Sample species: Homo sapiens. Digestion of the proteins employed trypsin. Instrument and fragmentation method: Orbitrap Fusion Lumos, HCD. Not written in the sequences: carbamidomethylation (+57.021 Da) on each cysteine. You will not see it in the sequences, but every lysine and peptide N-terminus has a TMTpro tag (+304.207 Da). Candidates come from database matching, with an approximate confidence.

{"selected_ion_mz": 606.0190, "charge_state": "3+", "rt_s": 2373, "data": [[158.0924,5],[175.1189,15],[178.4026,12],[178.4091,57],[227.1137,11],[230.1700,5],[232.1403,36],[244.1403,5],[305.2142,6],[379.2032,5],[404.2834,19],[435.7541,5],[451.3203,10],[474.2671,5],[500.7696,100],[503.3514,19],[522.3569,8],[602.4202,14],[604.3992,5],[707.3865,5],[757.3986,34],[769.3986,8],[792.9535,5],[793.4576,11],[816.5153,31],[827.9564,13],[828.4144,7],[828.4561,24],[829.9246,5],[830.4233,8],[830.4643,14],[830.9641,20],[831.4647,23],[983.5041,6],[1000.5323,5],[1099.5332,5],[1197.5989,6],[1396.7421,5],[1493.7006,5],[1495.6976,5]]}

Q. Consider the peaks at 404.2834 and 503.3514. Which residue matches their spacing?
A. gap=99.0680; residue=valine (V); residue mass=99.0684

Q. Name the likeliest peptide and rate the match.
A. VVVVDSRPWLEGR (almost certain, 99%)

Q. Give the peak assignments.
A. 175.1189: y1 +R, 232.1403: y2 +G, 474.2671: y4 +LE, 757.3986: y6 +PW, 379.2032: y6(2+), 1000.5323: y8 +SR, 500.7696: y8(2+), 404.2834: b1 +V, 503.3514: b2 +V, 602.4202: b3 +V, 816.5153: b5 +VD, 792.9535: b11(2+), 158.0924: y1-NH3, 983.5041: y8-NH3, 1197.5989: y10-NH3, 244.1403: internal-SR, 305.2142: intact tag

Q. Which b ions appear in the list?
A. b1, b2, b3, b5 and b11.

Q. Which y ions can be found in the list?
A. y1, y2, y4, y6 and y8.

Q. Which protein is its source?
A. Translation initiation factor eIF2B subunit delta (EIF2B4, Q9UI10), residues 358 to 370.